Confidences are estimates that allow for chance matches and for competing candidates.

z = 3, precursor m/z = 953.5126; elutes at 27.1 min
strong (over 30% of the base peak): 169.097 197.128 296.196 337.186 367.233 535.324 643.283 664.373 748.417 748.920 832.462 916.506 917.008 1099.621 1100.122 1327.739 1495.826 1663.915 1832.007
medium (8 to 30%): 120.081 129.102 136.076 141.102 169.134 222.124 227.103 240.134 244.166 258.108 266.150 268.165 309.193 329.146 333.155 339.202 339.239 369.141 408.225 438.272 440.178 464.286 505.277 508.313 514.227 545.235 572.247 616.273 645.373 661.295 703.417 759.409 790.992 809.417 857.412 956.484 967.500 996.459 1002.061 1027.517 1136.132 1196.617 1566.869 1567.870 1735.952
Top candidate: FGQGEAAPVVAPAPAPAPEVQTKHFTLK, 0.90
PTMs: none
Backbone bonds with an ion: 11 of 27
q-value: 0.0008
Neutral mass: 2857.516 Da
Matched peaks: 120.081 [immonium F], 129.102 [y1-H2O], 240.134 [int. AAP], 258.108 [int. GEA], 266.150 [int. PAP], 268.165 [int. APV], 296.196 [int. PVV], 329.146 [int. GEAA], 333.155 [b3], 337.186 [int. APAP], 339.202 [int. AAPV], 367.233 [int. APVV], 464.286 [int. PVVAP], 505.277 [int. PAPAPA], 508.313 [y4], 535.324 [int. PVVAPA], 572.247 [b6-H2O], 643.283 [b7-H2O], 645.373 [y5], 661.295 [b7], 664.373 [y11 2+], 748.417 [y13 2+], 748.920 [y13 2+ iso1], 832.462 [y15 2+], 857.412 [b9], 916.506 [y17 2+], 917.008 [y17 2+ iso1], 956.484 [b10], 1027.517 [b11], 1099.621 [y21 2+], 1100.122 [y21 2+ iso1], 1327.739 [y11], 1495.826 [y13], 1566.869 [y14], 1567.870 [y14 iso1], 1663.915 [y15], 1832.007 [y17]

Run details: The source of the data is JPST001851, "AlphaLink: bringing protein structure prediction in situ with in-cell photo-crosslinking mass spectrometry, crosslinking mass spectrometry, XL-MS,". The sample material stems from Escherichia coli. Escherichia coli K12 cells were grown with the photo-reactive amino acid photo-leucine and UV crosslinked in vivo; the membrane fraction was digested and crosslinked peptides enriched by strong cation exchange and size-exclusion chromatography. The crosslinks serve as distance restraints for AlphaLink, a modified AlphaFold2 that integrates experimental contacts into structure prediction. Sample details: run type: fraction series; strain: K12; material: cells; treatment: photo-leucine labelling and in-cell UV crosslinking; dose: 0.75 mM photo-leucine; time: 22 h growth; medium: M9 minimal medium with 0.2% glucose; extract: membrane fraction, crosslinked peptides enriched by SCX and SEC; fraction: SCX20_SEC6. Proteins were cut into peptides with trypsin. The data come from Orbitrap Fusion Lumos.